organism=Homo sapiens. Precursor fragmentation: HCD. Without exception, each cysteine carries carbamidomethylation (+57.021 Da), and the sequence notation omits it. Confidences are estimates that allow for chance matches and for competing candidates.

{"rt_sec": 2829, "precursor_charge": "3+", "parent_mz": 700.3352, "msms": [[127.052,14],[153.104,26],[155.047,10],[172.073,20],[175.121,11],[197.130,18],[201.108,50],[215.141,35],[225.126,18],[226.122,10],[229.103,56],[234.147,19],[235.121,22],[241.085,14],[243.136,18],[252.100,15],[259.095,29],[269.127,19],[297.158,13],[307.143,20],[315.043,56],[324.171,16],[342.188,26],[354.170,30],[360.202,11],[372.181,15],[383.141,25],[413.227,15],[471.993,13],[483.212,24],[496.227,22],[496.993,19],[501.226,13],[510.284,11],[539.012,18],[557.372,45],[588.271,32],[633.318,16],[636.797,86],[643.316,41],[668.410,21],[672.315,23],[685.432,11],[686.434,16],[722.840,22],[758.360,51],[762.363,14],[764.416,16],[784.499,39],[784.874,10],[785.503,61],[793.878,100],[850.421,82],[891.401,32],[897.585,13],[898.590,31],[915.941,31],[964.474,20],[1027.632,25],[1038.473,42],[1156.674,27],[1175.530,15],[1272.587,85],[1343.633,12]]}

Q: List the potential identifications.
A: GNPMLAATAPHFEESWGQR [0.99]

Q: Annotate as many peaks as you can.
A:
175.12 y_1
360.20 y_3
633.32 y_5
762.36 y_6
891.40 y_7
1038.47 y_8
1175.53 y_9
588.27 y_9^2
1272.59 y_10
636.80 y_10^2
1343.63 y_11
672.32 y_11^2
722.84 y_12^2
758.36 y_13^2
793.88 y_14^2
850.42 y_15^2
915.94 y_16^2
964.47 y_17^2
643.32 y_17^3
172.07 b_2
269.13 b_3
784.87 y_14-H2O^2
155.05 b_2-NH3
252.10 b_3-NH3
383.14 b_4-NH3
496.23 b_5-NH3
201.11 int(PM-CO)
229.10 int(PM)
235.12 int(PH)
241.09 int(EE-H2O)
259.10 int(EE)
342.19 int(PML)
413.23 int(PMLA)